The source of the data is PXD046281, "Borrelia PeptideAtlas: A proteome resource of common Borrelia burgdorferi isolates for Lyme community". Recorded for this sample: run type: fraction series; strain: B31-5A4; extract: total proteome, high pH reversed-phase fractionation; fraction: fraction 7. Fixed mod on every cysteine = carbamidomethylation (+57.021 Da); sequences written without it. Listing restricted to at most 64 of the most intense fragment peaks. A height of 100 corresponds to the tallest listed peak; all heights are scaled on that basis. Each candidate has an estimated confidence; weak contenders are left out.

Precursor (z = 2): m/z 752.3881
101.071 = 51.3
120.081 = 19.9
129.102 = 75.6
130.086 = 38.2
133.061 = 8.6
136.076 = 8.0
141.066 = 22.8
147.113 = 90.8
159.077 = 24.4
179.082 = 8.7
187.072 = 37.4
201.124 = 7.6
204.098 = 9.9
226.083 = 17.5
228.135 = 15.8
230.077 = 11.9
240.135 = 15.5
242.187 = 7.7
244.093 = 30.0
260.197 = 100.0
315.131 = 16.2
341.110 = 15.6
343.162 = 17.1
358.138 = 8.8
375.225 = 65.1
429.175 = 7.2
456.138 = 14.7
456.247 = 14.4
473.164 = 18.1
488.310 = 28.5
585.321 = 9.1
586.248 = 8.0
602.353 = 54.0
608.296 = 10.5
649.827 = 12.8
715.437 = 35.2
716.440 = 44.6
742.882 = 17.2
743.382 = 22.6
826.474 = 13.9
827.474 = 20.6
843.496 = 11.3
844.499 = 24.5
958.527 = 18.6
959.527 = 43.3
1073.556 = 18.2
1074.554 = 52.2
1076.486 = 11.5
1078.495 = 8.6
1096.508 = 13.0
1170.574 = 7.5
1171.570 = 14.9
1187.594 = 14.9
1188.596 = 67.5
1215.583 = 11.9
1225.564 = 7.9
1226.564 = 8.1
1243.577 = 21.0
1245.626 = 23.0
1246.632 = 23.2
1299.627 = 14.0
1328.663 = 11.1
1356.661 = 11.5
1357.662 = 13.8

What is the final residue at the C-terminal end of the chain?
K (lysine).

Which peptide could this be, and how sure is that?
KLECENNKIDLK
Chance of being right: 90%
Competing matches: none

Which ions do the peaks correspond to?
y2 260.197, y1 147.113, y1-H2O 129.102, y3 375.225, y1-NH3 130.086, y4 488.310, y7-H2O 826.474, int. ENN 358.138, b2 242.187

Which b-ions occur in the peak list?
b2.

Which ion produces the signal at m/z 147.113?
The peak at m/z 147.113 is assigned to y1, which represents the last residue (K), charge 1+.

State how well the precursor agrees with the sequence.
The mass error is -9.7 ppm, as the calculated m/z is 752.3954.